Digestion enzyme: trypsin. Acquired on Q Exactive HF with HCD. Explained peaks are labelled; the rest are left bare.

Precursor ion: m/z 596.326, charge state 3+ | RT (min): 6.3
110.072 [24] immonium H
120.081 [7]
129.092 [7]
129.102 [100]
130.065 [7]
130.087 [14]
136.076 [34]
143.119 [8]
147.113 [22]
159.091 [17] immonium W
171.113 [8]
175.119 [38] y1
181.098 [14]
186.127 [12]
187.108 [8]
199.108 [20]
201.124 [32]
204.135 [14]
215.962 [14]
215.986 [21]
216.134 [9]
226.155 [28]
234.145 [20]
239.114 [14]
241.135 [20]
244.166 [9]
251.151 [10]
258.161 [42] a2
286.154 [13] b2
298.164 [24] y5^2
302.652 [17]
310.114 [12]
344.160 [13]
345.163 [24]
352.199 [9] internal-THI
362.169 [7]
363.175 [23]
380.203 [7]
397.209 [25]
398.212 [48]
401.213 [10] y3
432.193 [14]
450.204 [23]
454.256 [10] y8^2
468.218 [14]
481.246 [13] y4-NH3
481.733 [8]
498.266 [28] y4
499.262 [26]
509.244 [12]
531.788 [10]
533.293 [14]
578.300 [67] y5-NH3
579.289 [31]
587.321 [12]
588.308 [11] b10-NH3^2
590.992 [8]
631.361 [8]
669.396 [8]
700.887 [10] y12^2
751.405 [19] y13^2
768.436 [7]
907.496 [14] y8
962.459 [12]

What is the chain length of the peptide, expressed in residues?
15 amino acid residues.

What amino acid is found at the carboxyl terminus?
R, that is, arginine.

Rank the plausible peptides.
WVTHIKDSPKPPPER
Certainty: 0.99
Competing matches: none close

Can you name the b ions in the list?
b2.